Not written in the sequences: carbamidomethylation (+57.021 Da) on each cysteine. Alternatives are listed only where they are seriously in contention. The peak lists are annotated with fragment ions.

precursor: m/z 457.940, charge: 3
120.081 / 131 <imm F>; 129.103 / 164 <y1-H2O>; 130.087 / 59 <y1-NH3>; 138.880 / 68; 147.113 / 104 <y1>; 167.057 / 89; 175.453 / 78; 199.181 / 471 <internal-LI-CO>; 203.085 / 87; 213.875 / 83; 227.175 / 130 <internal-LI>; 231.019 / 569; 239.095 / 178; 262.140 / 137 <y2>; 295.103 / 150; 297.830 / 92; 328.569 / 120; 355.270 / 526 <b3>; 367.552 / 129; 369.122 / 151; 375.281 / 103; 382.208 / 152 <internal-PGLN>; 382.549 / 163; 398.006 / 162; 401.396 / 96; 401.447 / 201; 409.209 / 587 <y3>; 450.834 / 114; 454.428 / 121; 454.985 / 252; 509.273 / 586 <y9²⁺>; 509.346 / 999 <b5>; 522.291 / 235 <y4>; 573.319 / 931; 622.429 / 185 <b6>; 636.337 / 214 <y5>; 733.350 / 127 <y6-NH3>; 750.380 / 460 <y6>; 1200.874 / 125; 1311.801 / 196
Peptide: KLIPGLNNLFDK 0.99
Mods: none | Matched intensity: 55% | Backbone bonds with an ion: 8 of 11 | Taxon: Homo sapiens | Measured neutral mass: 1370.798 Da | Residues the ladder does not order: K1-I3, P4-G5

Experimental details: The sample under study is from Homo sapiens. Peptides were fragmented with HCD.